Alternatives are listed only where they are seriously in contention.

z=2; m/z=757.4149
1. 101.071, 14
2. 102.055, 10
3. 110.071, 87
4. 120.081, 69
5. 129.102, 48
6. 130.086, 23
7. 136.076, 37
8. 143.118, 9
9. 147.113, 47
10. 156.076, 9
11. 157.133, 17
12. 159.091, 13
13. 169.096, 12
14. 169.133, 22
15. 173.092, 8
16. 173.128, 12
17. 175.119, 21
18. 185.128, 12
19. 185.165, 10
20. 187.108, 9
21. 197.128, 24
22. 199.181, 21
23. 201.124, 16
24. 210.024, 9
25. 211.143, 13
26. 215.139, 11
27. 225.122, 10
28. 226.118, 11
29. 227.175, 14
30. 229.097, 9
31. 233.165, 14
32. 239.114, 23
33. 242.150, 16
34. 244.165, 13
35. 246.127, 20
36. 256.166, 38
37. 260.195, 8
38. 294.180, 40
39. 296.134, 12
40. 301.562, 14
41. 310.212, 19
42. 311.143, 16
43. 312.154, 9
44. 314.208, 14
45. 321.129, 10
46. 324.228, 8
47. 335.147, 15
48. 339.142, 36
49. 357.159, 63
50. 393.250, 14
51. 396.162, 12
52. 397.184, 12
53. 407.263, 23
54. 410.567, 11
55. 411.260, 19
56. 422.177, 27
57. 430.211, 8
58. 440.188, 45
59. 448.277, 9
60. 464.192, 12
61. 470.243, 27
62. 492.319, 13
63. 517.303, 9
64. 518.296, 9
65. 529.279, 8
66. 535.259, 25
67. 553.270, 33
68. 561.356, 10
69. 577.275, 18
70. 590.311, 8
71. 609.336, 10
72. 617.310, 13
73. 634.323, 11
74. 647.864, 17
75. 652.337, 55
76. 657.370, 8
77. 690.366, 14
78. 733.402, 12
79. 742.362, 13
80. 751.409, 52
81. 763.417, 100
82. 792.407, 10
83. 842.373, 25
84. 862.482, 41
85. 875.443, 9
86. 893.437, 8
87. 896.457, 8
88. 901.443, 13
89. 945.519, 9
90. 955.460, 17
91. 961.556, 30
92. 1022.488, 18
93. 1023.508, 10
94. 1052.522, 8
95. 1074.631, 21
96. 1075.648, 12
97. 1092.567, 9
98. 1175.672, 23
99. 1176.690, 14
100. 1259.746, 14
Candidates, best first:
#1 (carb)-GTHTLVVPMQLFK - 0.85
Chemical formula: C69H112N18O18S | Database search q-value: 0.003 | Protein match: Xaa-Pro dipeptidase (DPMN_175637, A0A9D4IG83) | Measured neutral mass: 1512.815 Da | Residues the ladder does not order: G1-H3, P8-Q10
Assignments: 763.42 = y6+; 110.07 = imm(H); 120.08 = imm(F); 357.16 = internal PMQ; 652.34 = b6+; 751.41 = b7+; 129.10 = y1-H2O+; 147.11 = y1+; 440.19 = b4+; 862.48 = y7+; 294.18 = y2+; 339.14 = b3+; 553.27 = b5+; 961.56 = y8+; 470.24 = internal PMQL; 422.18 = b4-H2O+; 535.26 = b5-H2O+; 197.13 = internal VP; 1175.67 = y10+; 130.09 = y1-NH3+; 239.11 = internal TH; 407.26 = y3+; 169.13 = internal VP-CO; 1074.63 = y9+; 647.86 = y11-H2O++; 242.15 = internal QL; 311.14 = a3+; 314.21 = internal TLV; 101.07 = imm(Q); 617.31 = internal PMQLF; 733.40 = b7-H2O+; 634.32 = b6-H2O+; 215.14 = internal TL; 321.13 = b3-H2O+; 229.10 = internal PM; 518.30 = y4-NH3+

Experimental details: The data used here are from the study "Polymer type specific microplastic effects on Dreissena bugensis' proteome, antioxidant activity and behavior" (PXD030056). organism=Dreissena rostriformis bugensis. Conditions of this sample: material: digestive gland. Proteins were proteolysed with trypsin. These spectra were measured on Q Exactive HF-X.